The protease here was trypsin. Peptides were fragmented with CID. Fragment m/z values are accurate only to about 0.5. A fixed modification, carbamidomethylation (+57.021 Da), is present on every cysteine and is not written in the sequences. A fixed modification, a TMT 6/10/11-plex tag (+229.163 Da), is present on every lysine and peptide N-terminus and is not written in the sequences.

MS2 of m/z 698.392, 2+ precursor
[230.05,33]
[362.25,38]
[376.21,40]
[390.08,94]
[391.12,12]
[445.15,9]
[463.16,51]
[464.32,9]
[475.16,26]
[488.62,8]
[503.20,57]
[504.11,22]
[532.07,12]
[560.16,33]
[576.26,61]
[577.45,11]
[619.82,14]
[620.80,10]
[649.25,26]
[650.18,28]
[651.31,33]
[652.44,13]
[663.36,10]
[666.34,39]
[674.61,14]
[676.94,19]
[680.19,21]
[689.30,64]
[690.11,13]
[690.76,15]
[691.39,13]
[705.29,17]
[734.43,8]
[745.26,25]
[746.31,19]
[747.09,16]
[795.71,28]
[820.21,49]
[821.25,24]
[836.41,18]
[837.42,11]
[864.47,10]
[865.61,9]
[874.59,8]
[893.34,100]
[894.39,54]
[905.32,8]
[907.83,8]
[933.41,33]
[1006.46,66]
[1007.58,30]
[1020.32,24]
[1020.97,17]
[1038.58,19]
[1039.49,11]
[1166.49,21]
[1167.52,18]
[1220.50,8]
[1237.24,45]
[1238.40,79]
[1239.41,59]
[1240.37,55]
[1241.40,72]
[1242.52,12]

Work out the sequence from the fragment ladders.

Precursor neutral mass is 1394.769 Da (m/z 698.392, charge state 2+).

With water plus a proton (19.018) as the starting point, the y ladder from the C-terminus reads:
y1 376.21: +357.19 = K(+229.16)
y2 463.16: +86.95 = S
y3 576.26: +113.10 = L/I
y4 705.29: +129.03 = E
y5 836.41: +131.12 = M
y6 893.34: +56.93 = G
y7 1006.46: +113.12 = L/I
Subtract the last y ion from the whole peptide (MH+): 389.32 = C(+57.02) with the terminal +229.16

Starting from a proton (1.007), the b series reads from the N-terminus:
b1 390.08: +389.07 = C(+57.02) with the terminal +229.16
b2 503.20: +113.12 = L/I
b3 560.16: +56.96 = G
b5 820.21: +260.05 = possibly E + M, or F + L/I, or L/I + M(+15.99), or P + Y
b6 933.41: +113.20 = L/I
b7 1020.32: +86.91 = S
Between the last b ion and the whole peptide (MH+ - H2O): 357.45 = K(+229.16)

For the matched peptide, CIGMELSK, the calculated mass is 1394.767 Da. The ladders do not distinguish L from I.

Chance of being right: 99%
Peak labels: 376.21: y1, 390.08: b1, 391.12: b1+i, 445.15: y2-18, 463.16: y2, 464.32: y2+i, 475.16: a2, 503.20: b2, 504.11: b2+i, 560.16: b3, 576.26: y3, 577.45: y3+i, 689.30: parent-18(2+), 705.29: y4, 820.21: b5, 821.25: b5+i, 836.41: y5, 837.42: y5+i, 893.34: y6, 894.39: y6+i, 905.32: a6, 933.41: b6, 1006.46: y7, 1007.58: y7+i, 1020.32: b7